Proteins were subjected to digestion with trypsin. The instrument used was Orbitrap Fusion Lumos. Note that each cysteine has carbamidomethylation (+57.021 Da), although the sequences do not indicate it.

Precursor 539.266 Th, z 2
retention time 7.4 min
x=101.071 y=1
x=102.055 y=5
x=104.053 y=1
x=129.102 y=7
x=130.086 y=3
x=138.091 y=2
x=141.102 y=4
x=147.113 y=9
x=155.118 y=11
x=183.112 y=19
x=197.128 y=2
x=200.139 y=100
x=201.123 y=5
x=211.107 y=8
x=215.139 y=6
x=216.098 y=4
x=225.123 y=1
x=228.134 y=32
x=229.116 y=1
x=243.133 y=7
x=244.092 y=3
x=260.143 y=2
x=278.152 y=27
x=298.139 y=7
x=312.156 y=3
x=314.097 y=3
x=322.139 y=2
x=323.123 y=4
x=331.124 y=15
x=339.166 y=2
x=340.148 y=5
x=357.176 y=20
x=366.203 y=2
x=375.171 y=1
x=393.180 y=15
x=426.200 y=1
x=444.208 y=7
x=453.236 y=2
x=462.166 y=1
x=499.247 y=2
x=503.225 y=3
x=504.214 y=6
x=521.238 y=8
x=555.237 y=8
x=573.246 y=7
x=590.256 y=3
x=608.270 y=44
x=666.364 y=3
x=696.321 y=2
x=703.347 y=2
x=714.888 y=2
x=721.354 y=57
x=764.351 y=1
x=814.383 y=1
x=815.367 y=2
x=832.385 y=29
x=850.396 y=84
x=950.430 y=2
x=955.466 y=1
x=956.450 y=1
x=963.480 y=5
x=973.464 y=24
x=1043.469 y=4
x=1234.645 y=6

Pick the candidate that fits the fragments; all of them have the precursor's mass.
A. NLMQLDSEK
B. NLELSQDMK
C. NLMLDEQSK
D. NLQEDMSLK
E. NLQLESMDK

B - NLELSQDMK. Compare the matched b and y ions: 4 for A, 10 for B, 4 for C, 4 for D and 5 for E.

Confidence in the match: 0.99
Assigned peaks:
147.11  y1
278.15  y2
393.18  y3
521.24  y4
608.27  y5
721.35  y6
850.40  y7
963.48  y8
228.13  b2
357.18  b3
129.10  y1-H2O
130.09  y1-NH3
260.14  y2-H2O
375.17  y3-H2O
503.23  y4-H2O
504.21  y4-NH3
590.26  y5-H2O
703.35  y6-H2O
832.39  y7-H2O
211.11  b2-NH3
339.17  b3-H2O
340.15  b3-NH3
453.24  b4-NH3
200.14  a2
183.11  internal LS-H2O
201.12  internal LS
215.14  internal LE-CO
216.10  internal SQ
225.12  internal LE-H2O
243.13  internal LE
244.09  internal QD
331.12  internal SQD
444.21  internal LSQD
462.17  internal SQDM
101.07  imm(Q)
102.06  imm(E)
104.05  imm(M)